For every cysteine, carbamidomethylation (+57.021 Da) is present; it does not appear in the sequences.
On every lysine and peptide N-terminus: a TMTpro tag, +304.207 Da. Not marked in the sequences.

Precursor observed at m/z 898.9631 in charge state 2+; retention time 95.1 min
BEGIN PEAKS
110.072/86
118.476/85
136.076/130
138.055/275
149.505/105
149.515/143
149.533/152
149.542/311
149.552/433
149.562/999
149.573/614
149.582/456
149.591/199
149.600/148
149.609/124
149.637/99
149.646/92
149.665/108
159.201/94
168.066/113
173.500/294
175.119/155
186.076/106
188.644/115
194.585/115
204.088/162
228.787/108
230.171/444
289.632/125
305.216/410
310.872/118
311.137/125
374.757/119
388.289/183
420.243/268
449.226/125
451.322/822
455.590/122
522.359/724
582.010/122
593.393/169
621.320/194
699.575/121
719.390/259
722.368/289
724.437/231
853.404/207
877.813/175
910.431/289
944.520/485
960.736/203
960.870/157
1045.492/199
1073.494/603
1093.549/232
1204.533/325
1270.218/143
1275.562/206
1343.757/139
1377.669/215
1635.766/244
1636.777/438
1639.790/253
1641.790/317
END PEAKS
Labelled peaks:
| m/z | ion |
|---|---|
| 451.32 | y(1) +K |
| 522.36 | y(2) +A |
| 593.39 | y(3) +A |
| 724.44 | y(4) +M |
| 944.52 | y(6) +GY |
| 420.24 | b(1) +D |
| 621.32 | b(3) +NS |
| 722.37 | b(4) +T |
| 853.40 | b(5) +M |
| 910.43 | b(6) +G |
| 1073.49 | b(7) +Y |
| 1204.53 | b(8) +M |
| 1275.56 | b(9) +A |
| 1045.49 | a(7) |
| 136.08 | immonium Y |
| 305.22 | tag ion |
Possible identities:
  DNSTMGYMAAK, 0.99
PTMs: only the fixed ones; Matched intensity: 36%; Cleavages seen: 9 of 10; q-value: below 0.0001; Organism: Mus musculus; Order not fixed by the main ion series: N2-S3

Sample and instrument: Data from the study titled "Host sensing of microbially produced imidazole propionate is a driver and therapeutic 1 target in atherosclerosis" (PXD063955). The sample material stems from Mus musculus. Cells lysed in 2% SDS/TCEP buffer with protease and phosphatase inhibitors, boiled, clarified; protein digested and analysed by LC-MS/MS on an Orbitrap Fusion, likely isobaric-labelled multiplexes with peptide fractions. For digestion, trypsin was used. Peptides were fragmented with HCD and the spectra were recorded on Orbitrap Fusion.